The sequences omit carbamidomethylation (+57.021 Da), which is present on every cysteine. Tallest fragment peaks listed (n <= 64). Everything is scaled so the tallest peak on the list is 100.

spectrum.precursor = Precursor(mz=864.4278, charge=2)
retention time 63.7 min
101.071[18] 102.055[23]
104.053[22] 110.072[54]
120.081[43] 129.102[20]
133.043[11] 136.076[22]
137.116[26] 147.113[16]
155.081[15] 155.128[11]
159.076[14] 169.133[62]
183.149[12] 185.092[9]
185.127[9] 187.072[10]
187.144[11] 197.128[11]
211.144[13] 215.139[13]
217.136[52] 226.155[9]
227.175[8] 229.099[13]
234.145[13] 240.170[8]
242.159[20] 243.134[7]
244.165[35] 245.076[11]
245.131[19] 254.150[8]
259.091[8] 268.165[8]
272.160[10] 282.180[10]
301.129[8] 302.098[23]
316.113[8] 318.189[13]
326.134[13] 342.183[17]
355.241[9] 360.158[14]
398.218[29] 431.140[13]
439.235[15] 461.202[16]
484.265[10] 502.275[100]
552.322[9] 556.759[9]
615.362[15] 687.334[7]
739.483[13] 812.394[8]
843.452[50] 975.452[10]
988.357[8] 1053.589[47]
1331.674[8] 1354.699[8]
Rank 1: LMDGEEPLPMLPSYK[Label:13C(6)15N(2)] - very strong, 99%
Monoisotopic mass: 1726.8401 Da
Mass error: +0.5 ppm
Explained intensity: 44%
Bonds covered: 8 of 14
Protein's organism: Homo sapiens
Observed mass: 1726.841 Da
Matched peaks:
101.071[18] [?] 102.055[23] [Imm-E]
104.053[22] [Imm-M] 110.072[54] [?]
120.081[43] [?] 129.102[20] [?]
133.043[11] [?] 136.076[22] [Imm-Y]
137.116[26] [y1-H2O] 147.113[16] [?]
155.081[15] [?] 155.128[11] [y1]
159.076[14] [?] 169.133[62] [?]
183.149[12] [?] 185.092[9] [?]
185.127[9] [?] 187.072[10] [?]
187.144[11] [?] 197.128[11] [?]
211.144[13] [?] 215.139[13] [?]
217.136[52] [a2] 226.155[9] [?]
227.175[8] [?] 229.099[13] [?]
234.145[13] [?] 240.170[8] [?]
242.159[20] [?] 243.134[7] [?]
244.165[35] [?] 245.076[11] [?]
245.131[19] [b2] 254.150[8] [?]
259.091[8] [?] 268.165[8] [?]
272.160[10] [?] 282.180[10] [?]
301.129[8] [?] 302.098[23] [int. DGE]
316.113[8] [int. GEE] 318.189[13] [y2]
326.134[13] [?] 342.183[17] [int. LPM]
355.241[9] [?] 360.158[14] [b3]
398.218[29] [?] 431.140[13] [int. DGEE]
439.235[15] [int. PLPM] 461.202[16] [?]
484.265[10] [y4-H2O] 502.275[100] [y4]
552.322[9] [int. PLPML] 556.759[9] [?]
615.362[15] [y5] 687.334[7] [?]
739.483[13] [?] 812.394[8] [?]
843.452[50] [y7] 975.452[10] [?]
988.357[8] [?] 1053.589[47] [y9]
1331.674[8] [?] 1354.699[8] [?]

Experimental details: The sample derives from Homo sapiens. Conditions of this sample: strain: HEK293T; material: nuclear extract pull-down; extract: mononucleosome pull-down, in-gel digest; bait: H2AK119ub1 mononucleosome and unmodified H2A mononucleosome mixed. The protease used was trypsin. Note that the data were acquired on Q Exactive with HCD fragmentation.